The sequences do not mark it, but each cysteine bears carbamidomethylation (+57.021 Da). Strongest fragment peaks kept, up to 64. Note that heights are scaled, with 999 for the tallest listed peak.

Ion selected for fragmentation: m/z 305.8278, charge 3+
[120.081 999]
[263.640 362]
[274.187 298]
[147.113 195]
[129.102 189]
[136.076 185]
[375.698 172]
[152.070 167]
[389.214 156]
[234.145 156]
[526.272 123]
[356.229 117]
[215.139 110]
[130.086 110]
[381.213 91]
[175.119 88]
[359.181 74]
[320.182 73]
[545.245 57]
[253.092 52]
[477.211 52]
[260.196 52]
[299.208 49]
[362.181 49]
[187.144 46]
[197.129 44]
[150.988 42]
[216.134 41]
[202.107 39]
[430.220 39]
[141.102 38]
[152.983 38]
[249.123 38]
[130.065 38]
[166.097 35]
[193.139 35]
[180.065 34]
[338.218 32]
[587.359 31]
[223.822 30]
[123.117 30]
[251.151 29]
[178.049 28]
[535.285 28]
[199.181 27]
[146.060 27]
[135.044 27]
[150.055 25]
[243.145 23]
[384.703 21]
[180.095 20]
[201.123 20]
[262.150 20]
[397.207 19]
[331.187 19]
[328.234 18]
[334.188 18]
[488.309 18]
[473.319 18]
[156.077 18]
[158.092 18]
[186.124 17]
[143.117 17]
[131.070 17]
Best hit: FELHDVR - almost certain
Mods: none
Molecular formula: C41H62N12O12
Monoisotopic mass: 914.4610 Da
Precursor mass error: +0.6 ppm
Observed mass: 914.462 Da
Assignments: imm(F) = 120.081, y1-NH3 = 158.092, y1 = 175.119, a2 = 249.123, int. LH = 251.151, int. HD = 253.092, y4²⁺ = 263.640, y2 = 274.187, y5²⁺ = 320.182, y6-H2O²⁺ = 375.698, y6²⁺ = 384.703, y3 = 389.214, y4 = 526.272

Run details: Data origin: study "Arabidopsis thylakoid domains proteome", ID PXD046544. Sample source (organism): Arabidopsis thaliana. Experimental condition: strain: Col-0; genotype: wild type; material: thylakoid stroma lamellae fraction. Peptides were produced with trypsin as the protease. Tandem mass spectra were obtained on Q Exactive by means of HCD fragmentation.